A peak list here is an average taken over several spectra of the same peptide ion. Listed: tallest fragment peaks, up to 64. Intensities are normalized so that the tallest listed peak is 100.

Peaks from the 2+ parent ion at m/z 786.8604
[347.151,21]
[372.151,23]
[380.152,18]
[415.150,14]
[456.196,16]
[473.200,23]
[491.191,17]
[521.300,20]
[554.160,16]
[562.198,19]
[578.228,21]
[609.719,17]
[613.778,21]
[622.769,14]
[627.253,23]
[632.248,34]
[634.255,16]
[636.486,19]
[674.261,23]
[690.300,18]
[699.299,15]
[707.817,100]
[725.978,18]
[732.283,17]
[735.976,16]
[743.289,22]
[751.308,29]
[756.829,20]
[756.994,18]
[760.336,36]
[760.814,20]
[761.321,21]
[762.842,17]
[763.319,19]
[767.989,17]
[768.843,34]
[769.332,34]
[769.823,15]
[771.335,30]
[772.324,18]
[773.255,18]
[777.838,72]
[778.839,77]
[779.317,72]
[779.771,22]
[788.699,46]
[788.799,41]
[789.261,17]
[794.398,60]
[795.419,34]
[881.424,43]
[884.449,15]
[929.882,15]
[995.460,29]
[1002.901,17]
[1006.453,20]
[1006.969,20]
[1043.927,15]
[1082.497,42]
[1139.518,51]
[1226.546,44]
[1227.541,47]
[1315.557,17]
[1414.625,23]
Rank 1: SATSSGSNSSGENFLK - 99%
PTMs: none
Monoisotopic mass: 1571.7063 Da
Share of listed intensity explained: 36%
Annotated peaks:
b4 347.151
y4 521.300
b7 578.228
y12²⁺ 613.778
b8-H2O 674.261
y14-NH3²⁺ 699.299
y14²⁺ 707.817
p-H2O²⁺ 777.838
y7 794.398
y8 881.424
y9 995.460
y10 1082.497
y11 1139.518
y12 1226.546
y12 M+1 1227.541
y14 1414.625

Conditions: Derived from Zea mays. The fragmentation method was CID.